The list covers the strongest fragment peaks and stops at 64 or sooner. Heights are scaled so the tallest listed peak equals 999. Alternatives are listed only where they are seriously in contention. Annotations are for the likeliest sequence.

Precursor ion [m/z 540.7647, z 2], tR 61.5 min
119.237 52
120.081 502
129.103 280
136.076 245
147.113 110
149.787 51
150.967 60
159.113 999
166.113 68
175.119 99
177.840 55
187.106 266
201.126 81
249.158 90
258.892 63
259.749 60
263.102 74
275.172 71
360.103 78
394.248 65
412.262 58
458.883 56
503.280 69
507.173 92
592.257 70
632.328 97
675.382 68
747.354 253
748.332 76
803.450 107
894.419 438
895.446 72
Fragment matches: 147.11 -> y1 | 275.17 -> y2 | 503.28 -> y4 | 632.33 -> y5 | 747.35 -> y6 | 894.42 -> y7 | 187.11 -> b2 | 129.10 -> y1-H2O | 159.11 -> a2 | 263.10 -> FD internal | 360.10 -> DED internal | 507.17 -> FDED internal | 120.08 -> imm(F)
What it could be:
1. SVFDEDLQK (99%)
PTMs: none | Formula: C47H73N11O18 | Precursor mass error: +1.2 ppm | Explained intensity: 69% | Backbone bonds with an ion: 6 of 8 | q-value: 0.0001 | Source protein: Protein phosphatase 1 regulatory subunit 21 (Ppp1r21, Q3TDD9) | Position in protein: 106-114 | Residues whose order the peaks leave open: S1-V2, D6-L7

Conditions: The specimen is from Mus musculus. The protease used was trypsin. Acquisition: HCD on Orbitrap Exploris 480.